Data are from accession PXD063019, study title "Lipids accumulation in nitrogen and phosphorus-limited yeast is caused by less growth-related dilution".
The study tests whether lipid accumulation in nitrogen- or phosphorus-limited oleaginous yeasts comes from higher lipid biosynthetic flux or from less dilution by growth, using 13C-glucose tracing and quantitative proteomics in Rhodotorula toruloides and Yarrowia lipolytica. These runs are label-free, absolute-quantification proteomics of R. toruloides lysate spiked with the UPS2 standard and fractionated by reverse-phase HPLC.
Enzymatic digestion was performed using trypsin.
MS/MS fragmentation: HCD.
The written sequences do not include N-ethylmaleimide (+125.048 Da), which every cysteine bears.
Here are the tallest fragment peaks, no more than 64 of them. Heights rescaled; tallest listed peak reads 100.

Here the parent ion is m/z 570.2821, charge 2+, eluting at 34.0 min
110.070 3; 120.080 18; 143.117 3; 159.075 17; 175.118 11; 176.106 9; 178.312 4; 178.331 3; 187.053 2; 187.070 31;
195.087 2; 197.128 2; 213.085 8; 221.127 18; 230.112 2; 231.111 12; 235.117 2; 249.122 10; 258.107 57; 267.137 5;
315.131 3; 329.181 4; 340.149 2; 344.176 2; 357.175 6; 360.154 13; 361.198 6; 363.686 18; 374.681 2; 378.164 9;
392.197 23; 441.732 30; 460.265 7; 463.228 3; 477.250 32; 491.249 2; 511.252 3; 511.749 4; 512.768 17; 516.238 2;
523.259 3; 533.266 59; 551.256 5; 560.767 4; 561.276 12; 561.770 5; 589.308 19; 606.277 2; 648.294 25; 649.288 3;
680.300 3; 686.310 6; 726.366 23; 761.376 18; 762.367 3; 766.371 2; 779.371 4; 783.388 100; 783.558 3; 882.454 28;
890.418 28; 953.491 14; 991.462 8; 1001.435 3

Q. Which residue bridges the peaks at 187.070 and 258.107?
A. With a residue mass of 71.037, alanine (A) matches the gap of 71.037.

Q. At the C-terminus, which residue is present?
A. Arginine, written R.

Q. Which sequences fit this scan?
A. DAAVGHEVWR
Chance of being right: 99%
Other contenders: none

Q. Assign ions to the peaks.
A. y1 at 175.12, y2 at 361.20, y3 at 460.27, y4 at 589.31, y5 at 726.37, y5(2+) at 363.69, y6 at 783.39, y6(2+) at 392.20, y7 at 882.45, y7(2+) at 441.73, y8 at 953.49, y8(2+) at 477.25, y9(2+) at 512.77, b2 at 187.07, b3 at 258.11, b4 at 357.18, b6 at 551.26, b7 at 680.30, b8 at 779.37, a2 at 159.08, a3 at 230.11, a4 at 329.18, a6 at 523.26, precursor-18(2+) at 561.28, precursor-17(2+) at 561.77, internal-GH at 195.09, H immonium at 110.07

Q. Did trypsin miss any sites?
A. No missed cleavages.

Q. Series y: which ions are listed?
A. y1, y2, y3, y4, y5, y6, y7, y8 and y9.

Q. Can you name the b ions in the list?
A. b2, b3, b4, b6, b7 and b8.

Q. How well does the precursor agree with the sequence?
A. Calculated m/z: 570.2833; error: -2.0 ppm.